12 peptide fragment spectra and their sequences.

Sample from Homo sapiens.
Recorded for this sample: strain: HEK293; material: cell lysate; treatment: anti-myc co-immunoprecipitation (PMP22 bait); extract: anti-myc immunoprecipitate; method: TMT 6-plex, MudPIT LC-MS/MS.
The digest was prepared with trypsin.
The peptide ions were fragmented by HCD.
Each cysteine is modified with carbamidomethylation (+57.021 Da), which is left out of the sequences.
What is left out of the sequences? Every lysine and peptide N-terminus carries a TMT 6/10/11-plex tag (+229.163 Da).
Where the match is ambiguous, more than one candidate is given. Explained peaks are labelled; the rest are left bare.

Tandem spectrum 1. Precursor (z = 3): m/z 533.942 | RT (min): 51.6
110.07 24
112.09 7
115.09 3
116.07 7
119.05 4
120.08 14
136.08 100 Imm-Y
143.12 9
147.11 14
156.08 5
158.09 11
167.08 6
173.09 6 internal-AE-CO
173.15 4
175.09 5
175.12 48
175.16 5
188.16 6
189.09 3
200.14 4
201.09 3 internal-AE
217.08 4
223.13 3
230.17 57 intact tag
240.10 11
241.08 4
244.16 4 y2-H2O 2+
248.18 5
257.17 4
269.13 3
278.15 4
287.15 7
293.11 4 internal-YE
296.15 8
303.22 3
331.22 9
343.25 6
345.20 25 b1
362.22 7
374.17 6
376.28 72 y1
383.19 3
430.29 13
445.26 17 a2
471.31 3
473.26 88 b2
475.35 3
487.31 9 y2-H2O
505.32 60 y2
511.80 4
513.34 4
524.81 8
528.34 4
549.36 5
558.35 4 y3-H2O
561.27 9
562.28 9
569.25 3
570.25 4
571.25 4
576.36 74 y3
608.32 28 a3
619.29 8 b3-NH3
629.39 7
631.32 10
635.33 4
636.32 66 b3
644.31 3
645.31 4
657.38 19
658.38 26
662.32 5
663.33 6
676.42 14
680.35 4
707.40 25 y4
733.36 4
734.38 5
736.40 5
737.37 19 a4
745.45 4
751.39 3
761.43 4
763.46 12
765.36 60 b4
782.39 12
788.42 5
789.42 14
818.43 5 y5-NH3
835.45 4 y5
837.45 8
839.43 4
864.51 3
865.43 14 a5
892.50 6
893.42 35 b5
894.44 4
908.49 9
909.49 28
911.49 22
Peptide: DQYEQMAEK (secure)
Bonds covered: 8 of 8
From protein: Keratin, type I cytoskeletal 16 (KRT16, P08779)
Protein's organism: Homo sapiens

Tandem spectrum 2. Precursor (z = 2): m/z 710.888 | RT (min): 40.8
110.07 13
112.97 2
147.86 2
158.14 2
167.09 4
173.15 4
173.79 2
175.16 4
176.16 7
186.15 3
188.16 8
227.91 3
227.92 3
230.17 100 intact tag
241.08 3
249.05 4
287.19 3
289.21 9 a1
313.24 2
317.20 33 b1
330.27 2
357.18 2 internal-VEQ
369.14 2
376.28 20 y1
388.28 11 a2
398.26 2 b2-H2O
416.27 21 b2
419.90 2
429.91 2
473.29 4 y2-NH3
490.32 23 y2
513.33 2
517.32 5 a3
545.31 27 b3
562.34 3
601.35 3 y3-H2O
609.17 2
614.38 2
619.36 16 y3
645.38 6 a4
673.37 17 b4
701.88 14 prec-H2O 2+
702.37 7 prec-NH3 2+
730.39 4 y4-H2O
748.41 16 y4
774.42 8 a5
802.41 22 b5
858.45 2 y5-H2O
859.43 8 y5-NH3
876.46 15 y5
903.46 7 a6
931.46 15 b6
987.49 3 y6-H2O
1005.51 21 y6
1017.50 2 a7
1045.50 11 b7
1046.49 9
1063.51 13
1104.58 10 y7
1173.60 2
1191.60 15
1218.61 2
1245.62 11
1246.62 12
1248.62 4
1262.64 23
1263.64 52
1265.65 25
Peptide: SVEQEENK (secure)
Bonds covered: 7 of 7
From protein: Kinectin (KTN1, Q86UP2)
Protein's organism: Homo sapiens

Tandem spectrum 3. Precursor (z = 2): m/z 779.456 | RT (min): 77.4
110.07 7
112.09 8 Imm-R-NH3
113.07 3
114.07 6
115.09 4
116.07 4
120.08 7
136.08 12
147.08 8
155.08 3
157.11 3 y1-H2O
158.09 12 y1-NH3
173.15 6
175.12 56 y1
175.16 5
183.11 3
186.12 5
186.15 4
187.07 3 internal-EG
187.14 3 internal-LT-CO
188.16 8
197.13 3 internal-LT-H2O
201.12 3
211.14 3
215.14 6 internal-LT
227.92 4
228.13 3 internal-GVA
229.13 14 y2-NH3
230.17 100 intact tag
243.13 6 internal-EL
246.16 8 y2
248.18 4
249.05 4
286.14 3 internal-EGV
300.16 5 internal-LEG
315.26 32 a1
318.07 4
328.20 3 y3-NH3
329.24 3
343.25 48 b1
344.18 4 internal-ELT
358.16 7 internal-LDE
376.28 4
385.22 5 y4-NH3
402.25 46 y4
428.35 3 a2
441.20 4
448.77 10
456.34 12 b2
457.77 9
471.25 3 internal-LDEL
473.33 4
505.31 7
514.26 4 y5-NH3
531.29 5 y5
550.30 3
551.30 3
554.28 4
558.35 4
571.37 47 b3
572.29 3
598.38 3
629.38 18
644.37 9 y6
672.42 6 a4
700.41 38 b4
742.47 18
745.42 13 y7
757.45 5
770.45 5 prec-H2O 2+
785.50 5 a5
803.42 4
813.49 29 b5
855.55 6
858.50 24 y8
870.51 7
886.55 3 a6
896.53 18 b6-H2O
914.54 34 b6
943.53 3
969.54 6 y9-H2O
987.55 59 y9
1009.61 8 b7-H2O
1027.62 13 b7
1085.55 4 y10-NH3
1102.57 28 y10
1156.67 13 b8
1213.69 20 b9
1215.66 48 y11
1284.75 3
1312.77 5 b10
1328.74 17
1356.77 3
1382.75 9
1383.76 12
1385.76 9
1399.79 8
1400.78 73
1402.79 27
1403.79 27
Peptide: LLDELTLEGVAR (secure)
Bonds covered: 11 of 11
From protein: NAD-dependent protein deacetylase sirtuin-2 (SIRT2, Q8IXJ6)
Protein's organism: Homo sapiens

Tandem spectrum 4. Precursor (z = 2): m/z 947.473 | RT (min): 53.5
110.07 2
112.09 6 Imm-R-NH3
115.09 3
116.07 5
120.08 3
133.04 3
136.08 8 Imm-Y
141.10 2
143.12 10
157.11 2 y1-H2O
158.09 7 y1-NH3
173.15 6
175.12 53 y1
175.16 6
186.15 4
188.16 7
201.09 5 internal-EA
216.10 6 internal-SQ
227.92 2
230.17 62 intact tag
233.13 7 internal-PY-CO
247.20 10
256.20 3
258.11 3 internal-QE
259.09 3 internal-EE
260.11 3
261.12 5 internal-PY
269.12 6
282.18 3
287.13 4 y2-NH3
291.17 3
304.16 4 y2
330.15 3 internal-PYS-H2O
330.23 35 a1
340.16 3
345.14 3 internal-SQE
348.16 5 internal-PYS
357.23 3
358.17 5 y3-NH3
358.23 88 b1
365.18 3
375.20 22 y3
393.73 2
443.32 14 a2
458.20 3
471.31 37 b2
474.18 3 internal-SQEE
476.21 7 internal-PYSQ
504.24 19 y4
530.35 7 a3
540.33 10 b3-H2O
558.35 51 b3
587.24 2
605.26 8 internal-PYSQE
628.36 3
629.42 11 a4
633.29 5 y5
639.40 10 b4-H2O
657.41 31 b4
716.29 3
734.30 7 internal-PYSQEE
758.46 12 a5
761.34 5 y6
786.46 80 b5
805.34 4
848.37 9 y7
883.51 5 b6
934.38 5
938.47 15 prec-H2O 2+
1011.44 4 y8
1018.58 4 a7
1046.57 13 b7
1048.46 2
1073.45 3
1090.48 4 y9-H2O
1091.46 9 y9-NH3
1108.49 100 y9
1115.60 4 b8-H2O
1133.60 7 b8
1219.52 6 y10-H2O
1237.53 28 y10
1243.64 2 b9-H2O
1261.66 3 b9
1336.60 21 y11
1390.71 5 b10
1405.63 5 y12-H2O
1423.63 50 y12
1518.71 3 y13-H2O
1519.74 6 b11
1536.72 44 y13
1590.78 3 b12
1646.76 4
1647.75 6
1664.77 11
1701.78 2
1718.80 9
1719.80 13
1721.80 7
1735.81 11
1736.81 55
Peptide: QLSVEPYSQEEAER (secure)
Bonds covered: 13 of 13
From protein: Zinc finger protein 593 (ZNF593, O00488)
Protein's organism: Homo sapiens

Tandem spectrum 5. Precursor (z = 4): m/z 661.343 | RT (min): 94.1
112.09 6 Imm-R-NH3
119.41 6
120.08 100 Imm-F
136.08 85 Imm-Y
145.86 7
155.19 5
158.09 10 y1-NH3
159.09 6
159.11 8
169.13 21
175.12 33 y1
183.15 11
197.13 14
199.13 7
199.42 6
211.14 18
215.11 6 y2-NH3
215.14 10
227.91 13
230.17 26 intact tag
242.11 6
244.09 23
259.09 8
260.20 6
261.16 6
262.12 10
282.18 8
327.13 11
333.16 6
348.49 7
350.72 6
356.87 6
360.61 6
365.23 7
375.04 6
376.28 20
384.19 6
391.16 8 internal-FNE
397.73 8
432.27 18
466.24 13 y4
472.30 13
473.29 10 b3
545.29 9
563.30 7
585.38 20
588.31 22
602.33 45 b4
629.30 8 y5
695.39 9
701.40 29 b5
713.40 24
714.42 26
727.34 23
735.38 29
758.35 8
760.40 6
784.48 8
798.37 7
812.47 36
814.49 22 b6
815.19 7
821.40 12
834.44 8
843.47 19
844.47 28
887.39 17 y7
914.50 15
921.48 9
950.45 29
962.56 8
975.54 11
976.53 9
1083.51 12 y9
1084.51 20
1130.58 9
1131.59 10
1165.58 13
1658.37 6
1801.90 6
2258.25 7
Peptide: SGVEVLFNELEIPVEEYSFGR (secure)
Bonds covered: 9 of 20
From protein: Unconventional myosin-Ib (MYO1B, O43795)
Protein's organism: Homo sapiens

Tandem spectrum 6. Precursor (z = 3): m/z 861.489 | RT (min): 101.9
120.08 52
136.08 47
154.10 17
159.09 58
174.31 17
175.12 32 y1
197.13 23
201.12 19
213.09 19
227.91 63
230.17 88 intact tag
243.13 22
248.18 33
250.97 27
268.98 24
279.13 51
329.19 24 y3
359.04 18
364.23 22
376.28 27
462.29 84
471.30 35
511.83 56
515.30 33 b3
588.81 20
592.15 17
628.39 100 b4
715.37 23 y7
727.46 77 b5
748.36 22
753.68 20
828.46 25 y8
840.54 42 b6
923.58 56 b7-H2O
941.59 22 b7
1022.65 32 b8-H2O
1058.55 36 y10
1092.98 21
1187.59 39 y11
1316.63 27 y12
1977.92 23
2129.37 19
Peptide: DVALVLTVLLEEETLEASVGPR (secure)
Bonds covered: 12 of 21
From protein: Torsin-1A-interacting protein 2 (TOR1AIP2, Q8NFQ8)
Protein's organism: Homo sapiens

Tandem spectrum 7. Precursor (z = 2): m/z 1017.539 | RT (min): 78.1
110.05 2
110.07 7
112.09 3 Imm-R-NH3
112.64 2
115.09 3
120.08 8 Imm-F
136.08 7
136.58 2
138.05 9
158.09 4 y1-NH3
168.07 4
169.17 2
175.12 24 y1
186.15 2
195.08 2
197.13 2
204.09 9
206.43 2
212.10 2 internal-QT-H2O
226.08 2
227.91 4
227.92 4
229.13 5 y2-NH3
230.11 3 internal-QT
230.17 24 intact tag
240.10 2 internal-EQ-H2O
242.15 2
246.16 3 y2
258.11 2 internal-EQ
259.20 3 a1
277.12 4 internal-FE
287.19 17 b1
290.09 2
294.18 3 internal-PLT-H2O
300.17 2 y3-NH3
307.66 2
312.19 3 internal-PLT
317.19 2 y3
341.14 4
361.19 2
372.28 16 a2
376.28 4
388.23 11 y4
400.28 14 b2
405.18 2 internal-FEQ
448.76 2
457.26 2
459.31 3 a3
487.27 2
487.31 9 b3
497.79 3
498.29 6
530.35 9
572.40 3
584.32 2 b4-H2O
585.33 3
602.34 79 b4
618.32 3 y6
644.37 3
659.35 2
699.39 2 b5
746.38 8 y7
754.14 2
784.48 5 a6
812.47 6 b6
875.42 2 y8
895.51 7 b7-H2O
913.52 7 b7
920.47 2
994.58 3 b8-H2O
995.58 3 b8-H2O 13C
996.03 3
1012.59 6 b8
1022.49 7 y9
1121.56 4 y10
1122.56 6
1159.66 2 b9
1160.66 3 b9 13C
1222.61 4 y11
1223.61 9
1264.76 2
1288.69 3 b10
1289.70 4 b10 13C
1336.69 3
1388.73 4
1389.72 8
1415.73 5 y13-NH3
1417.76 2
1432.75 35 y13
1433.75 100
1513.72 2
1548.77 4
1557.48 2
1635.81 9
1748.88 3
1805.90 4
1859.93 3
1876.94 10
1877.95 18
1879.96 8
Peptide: GISDPLTVFEQTEAAAR (secure)
Bonds covered: 15 of 16
From protein: Alkyldihydroxyacetonephosphate synthase, peroxisomal (AGPS, O00116)
Protein's organism: Homo sapiens

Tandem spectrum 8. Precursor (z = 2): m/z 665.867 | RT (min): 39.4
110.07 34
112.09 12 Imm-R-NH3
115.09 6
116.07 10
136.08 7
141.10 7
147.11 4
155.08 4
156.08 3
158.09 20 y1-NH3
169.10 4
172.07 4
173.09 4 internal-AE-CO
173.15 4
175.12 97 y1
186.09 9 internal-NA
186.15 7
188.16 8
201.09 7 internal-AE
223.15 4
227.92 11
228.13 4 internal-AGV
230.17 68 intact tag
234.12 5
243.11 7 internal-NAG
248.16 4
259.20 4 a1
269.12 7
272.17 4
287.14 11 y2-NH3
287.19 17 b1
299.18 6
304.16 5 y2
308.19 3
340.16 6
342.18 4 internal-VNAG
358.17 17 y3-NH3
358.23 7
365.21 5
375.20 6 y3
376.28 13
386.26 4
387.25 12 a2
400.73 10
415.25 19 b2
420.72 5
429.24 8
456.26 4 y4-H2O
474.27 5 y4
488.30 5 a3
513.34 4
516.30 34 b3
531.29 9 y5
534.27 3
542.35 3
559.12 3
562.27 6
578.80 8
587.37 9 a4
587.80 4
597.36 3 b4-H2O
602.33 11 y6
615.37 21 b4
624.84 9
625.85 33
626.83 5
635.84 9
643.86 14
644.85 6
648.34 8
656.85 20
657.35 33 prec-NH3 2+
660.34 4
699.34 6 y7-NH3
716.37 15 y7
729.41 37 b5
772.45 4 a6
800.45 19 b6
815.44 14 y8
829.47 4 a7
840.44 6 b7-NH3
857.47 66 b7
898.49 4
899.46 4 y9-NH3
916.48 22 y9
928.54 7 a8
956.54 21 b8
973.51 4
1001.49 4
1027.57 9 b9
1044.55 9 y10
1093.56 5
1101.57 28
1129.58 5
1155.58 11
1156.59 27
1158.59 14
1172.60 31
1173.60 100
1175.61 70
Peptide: GQTVNAGVAER (secure)
Bonds covered: 10 of 10
From protein: Menin (MEN1, O00255)
Protein's organism: Homo sapiens

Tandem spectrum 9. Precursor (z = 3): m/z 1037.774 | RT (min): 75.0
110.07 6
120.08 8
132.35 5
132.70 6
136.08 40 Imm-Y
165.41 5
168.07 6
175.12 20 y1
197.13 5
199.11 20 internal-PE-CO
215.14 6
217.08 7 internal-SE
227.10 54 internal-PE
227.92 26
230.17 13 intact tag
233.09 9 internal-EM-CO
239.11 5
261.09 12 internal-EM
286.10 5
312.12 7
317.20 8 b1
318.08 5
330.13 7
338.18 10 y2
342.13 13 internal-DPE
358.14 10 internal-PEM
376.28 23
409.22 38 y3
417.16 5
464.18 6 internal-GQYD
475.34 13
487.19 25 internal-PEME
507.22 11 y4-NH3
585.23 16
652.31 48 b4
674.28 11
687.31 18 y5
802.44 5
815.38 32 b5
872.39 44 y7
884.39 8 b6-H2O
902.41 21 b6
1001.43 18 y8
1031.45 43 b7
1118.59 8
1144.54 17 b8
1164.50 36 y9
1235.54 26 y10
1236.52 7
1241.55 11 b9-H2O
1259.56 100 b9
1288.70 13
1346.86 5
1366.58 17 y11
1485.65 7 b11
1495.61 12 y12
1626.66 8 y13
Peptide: SGYDYSELDPEMEMAYEGQYDAYR (secure)
Bonds covered: 18 of 23
From protein: A-kinase anchor protein 8-like (AKAP8L, Q9ULX6)
Protein's organism: Homo sapiens

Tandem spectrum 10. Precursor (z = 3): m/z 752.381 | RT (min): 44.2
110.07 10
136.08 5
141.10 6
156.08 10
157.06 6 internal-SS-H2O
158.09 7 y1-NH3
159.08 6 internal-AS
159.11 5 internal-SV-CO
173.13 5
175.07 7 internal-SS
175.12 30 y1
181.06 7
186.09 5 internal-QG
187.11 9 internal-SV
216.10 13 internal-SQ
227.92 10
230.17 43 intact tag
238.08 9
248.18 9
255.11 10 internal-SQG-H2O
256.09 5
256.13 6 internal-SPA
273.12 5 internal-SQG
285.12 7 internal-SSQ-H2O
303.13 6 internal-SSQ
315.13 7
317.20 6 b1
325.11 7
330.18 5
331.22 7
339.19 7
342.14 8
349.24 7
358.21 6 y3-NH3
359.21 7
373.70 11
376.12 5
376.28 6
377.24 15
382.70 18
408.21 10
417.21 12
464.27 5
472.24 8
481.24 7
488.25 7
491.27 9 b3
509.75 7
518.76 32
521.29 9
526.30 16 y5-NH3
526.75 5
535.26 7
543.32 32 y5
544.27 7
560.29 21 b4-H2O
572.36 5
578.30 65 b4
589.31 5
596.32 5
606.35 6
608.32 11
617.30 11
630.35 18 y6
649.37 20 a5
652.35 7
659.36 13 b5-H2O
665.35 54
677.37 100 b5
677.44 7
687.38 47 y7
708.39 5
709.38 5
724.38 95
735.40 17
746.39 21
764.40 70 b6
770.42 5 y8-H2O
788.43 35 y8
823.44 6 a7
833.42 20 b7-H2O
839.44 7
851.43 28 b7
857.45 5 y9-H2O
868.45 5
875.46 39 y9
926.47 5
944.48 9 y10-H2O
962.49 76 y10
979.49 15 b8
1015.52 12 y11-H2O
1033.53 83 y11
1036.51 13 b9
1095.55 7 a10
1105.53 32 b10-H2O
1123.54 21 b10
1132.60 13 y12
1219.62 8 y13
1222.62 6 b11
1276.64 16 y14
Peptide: SSSSVSSQGSVASSTGSPASIR (secure)
Bonds covered: 17 of 21
From protein: Protein FAM83D (FAM83D, Q9H4H8)
Protein's organism: Homo sapiens

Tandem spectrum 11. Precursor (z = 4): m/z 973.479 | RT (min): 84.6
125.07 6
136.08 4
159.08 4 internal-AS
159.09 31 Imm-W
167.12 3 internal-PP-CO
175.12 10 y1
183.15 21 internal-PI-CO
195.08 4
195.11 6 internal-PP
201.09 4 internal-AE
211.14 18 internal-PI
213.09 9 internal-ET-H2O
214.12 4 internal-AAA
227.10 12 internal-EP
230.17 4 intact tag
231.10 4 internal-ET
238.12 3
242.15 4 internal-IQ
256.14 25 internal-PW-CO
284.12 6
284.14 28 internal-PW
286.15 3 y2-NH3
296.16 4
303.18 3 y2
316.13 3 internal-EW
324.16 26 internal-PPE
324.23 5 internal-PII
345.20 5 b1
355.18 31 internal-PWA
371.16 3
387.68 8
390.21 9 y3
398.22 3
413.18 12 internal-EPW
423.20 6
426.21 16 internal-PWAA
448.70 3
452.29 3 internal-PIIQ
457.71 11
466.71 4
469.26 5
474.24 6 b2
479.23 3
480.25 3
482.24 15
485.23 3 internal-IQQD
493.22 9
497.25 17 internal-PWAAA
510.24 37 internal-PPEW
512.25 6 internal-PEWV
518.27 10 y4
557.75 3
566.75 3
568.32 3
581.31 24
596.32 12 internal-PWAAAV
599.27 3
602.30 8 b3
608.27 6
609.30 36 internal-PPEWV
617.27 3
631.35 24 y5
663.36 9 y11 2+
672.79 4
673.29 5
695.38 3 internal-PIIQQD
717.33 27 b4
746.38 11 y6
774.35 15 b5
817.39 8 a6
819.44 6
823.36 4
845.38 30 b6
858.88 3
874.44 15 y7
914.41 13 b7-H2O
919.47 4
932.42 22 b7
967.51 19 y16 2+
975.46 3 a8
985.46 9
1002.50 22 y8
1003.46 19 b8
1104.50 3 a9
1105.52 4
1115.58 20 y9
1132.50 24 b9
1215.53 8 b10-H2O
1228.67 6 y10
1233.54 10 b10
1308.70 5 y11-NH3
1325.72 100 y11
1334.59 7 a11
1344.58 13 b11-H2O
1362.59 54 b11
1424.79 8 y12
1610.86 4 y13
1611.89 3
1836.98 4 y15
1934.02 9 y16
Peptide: DEQDGASAETEPWAAAVPPEWVPIIQQDIQSQR (secure)
Bonds covered: 26 of 32
From protein: Large proline-rich protein BAG6 (BAG6, P46379)
Protein's organism: Homo sapiens

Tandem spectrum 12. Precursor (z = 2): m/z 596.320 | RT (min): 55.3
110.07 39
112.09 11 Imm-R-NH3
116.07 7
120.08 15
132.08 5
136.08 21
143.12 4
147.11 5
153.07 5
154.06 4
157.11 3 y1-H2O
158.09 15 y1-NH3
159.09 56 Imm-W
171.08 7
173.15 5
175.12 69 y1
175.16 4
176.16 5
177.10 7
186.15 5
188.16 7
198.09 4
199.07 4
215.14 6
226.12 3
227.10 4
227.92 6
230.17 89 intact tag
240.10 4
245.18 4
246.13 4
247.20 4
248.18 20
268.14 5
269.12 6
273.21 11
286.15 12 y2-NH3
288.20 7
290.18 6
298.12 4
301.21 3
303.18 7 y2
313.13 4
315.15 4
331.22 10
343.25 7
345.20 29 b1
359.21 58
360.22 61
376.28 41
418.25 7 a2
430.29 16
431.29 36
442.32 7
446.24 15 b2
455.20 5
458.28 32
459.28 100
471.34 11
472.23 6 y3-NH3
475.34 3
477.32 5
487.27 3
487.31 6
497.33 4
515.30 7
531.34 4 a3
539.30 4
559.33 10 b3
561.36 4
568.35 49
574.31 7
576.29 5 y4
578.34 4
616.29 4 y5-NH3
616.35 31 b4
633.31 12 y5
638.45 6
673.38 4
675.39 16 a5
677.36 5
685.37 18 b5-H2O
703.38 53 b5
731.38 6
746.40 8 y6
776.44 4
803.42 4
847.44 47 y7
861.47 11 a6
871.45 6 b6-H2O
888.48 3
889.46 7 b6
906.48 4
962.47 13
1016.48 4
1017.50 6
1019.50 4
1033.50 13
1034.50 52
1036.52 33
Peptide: DTLGSWQR (secure)
Bonds covered: 7 of 7
From protein: Bifunctional polynucleotide phosphatase/kinase (PNKP, Q96T60)
Protein's organism: Homo sapiens